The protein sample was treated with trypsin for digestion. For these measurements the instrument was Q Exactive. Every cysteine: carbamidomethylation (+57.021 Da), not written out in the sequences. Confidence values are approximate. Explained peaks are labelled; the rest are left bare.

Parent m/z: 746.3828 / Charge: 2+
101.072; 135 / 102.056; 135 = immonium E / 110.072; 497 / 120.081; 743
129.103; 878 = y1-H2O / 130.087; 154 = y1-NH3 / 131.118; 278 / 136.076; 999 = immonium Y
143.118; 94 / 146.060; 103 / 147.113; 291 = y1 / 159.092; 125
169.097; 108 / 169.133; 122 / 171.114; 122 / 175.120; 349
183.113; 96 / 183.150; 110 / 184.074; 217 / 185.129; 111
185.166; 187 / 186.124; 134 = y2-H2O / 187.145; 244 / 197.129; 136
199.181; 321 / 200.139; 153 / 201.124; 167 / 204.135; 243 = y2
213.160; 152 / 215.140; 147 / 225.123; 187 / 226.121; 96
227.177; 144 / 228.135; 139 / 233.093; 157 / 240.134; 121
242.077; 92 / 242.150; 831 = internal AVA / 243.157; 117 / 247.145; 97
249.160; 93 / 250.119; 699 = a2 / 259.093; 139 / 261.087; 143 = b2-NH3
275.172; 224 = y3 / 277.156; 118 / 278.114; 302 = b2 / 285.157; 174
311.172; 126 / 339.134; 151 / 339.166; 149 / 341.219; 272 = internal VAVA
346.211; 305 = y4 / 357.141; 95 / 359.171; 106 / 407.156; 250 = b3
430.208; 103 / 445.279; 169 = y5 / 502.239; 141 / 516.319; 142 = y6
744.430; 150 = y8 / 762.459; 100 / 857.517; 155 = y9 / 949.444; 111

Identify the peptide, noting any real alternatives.
NYEEVIEVAVAAGK
ID confidence: highly likely

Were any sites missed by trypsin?
None.